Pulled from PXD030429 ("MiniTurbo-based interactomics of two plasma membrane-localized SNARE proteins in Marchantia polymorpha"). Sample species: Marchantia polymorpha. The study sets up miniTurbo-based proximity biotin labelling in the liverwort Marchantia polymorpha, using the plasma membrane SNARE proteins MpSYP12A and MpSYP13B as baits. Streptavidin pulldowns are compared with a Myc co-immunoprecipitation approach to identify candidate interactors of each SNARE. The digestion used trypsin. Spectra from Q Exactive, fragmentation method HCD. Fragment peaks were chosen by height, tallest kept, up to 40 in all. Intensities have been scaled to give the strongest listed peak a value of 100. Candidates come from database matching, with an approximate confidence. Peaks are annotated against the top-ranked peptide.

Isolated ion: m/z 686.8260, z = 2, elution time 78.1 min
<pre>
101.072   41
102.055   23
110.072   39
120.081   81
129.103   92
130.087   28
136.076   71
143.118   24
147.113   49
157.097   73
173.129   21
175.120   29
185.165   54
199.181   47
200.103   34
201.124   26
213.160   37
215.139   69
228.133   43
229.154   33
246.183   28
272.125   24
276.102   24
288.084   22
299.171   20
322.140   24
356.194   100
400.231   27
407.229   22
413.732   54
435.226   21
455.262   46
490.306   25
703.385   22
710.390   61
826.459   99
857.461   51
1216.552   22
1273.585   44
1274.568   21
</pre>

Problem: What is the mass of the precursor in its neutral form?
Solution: 1371.637 Da [(m/z − 1.00728) × 2].

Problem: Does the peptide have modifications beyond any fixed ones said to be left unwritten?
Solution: Modifications to report: none.

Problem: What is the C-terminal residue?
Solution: K, that is, lysine.

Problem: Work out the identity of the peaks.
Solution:
* 102.06 = imm. E
* 120.08 = imm. F
* 129.10 = a2
* 130.09 = y1-NH3
* 136.08 = imm. Y
* 147.11 = y1
* 157.10 = b2
* 185.17 = LV-CO internal
* 213.16 = LV internal
* 229.15 = y2-NH3
* 246.18 = y2
* 272.13 = b3
* 288.08 = GDD internal
* 490.31 = y4
* 710.39 = y6
* 857.46 = y7
* 1216.55 = y10
* 1273.59 = y11

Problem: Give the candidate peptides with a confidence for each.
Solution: {"VGDDEFGYMLVK": "very strong, 99%"}

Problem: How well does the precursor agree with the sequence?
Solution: The error is -0.4 ppm, given a calculated m/z of 686.8263.

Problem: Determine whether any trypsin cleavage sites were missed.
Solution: No missed cleavages.

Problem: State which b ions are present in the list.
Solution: b2 and b3.